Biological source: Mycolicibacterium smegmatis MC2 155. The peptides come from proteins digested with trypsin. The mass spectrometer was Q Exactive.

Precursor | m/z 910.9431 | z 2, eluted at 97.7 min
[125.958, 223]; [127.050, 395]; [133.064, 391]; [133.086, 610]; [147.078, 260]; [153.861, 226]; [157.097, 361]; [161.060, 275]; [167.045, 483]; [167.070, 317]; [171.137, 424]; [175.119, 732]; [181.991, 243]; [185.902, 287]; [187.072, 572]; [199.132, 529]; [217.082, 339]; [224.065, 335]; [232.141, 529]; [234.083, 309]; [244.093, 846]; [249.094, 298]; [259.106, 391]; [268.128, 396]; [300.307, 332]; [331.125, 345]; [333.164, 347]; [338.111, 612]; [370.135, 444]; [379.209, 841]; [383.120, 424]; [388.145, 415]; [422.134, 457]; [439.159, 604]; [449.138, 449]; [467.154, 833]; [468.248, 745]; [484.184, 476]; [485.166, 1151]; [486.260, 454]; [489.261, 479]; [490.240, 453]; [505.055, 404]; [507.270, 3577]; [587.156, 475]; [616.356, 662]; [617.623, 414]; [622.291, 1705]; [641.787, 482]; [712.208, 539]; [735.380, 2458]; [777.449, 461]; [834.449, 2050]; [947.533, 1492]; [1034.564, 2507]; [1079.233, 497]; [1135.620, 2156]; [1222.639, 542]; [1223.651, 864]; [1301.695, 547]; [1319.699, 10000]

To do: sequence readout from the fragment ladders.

The uncharged mass of the precursor at m/z 910.9431 (2+) is 1819.872 Da.

Beginning at water plus a proton (19.018), read the y ions from the C-terminus:
y1 175.119: +156.101 = R
y2 232.141: +57.022 = G
y3 379.209: +147.068 = F
y4 507.270: +128.061 = Q
y5 622.291: +115.021 = D
y6 735.380: +113.089 = L/I
y7 834.449: +99.069 = V
y8 947.533: +113.084 = L/I
y9 1034.564: +87.031 = S
y10 1135.620: +101.056 = T
y11 1222.639: +87.019 = S
y12 1319.699: +97.060 = P
The gap from the last y ion to the whole peptide (MH+) is 501.18, which corresponds to a gap of unknown composition

b series from the N-terminal end, starting value H+ (1.007):
b(n) 244.093: +243.086 = possibly D + Q, or E + N, or G + W (order not shown)
b(n) 331.125: +87.032 = S
b(n) 388.145: +57.020 = G

b 388.145 plus y 1319.699 differs from the neutral mass plus two protons by 114.04 = N

Result: (243.086 Da)SGNPSTSLVLDQFGR, incomplete where a mass is shown. Leu and Ile weigh the same, so both are written L.

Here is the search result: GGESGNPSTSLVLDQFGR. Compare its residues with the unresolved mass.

243.086 Da is GGE, whose residues add up to 243.086.
The peptide's calculated mass is 1819.870 Da.

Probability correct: 99%
Labelled peaks:
| m/z | ion |
|---|---|
| 1319.699 | y(12) |
| 507.270 | y(4) |
| 1034.564 | y(9) |
| 735.380 | y(6) |
| 1135.620 | y(10) |
| 834.449 | y(7) |
| 622.291 | y(5) |
| 947.533 | y(8) |
| 485.166 | b(6)-NH3 |
| 244.093 | b(3) |
| 379.209 | y(3) |
| 175.119 | y(1) |
| 187.072 | int(GE) |
| 1301.695 | y(12)-H2O |
| 1222.639 | y(11) |
| 232.141 | y(2) |
| 484.184 | b(6)-H2O |
| 486.260 | int(PSTSL) |
| 490.240 | y(4)-NH3 |
| 370.135 | b(5)-H2O |
| 388.145 | b(5) |
| 259.106 | int(SGN) |
| 331.125 | b(4) |
| 217.082 | int(ES) |